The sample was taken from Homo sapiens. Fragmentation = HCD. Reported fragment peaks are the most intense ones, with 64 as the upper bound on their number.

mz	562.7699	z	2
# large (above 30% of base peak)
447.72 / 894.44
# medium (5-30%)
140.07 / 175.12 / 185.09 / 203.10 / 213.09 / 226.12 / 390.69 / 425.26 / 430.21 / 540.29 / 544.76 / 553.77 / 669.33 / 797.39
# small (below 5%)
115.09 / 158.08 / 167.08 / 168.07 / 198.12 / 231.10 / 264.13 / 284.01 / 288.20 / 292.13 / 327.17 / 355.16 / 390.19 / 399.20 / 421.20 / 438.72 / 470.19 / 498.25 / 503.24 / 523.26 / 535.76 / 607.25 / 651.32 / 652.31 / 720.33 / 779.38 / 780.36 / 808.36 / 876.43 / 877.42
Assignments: y_1 (175.12), internal PQ-CO (198.12), a_2 (203.10), b_2-H2O (213.09), internal PQ (226.12), b_2 (231.10), y_2 (288.20), internal TPQ (327.17), internal PQE (355.16), y_6-H2O++ (390.19), y_6-NH3++ (390.69), y_6++ (399.20), y_3 (425.26), y_7-H2O++ (438.72), y_7++ (447.72), internal PQED (470.19), y_8++ (498.25), y_4-NH3 (523.26), y_4 (540.29), prec-H2O++ (553.77), internal PQEDH (607.25), y_5-H2O (651.32), y_5-NH3 (652.31), y_5 (669.33), internal PQEDHL (720.33), y_6-H2O (779.38), y_6-NH3 (780.36), y_6 (797.39), y_7-H2O (876.43), y_7-NH3 (877.42), y_7 (894.44)
Sequence: ETPQEDHLR
Confidence in the match: confident, 99%
PTMs: none
Theoretical neutral mass: 1123.5258 Da
Matched intensity: 83%
Organism: Homo sapiens
Order not fixed by the main ion series: none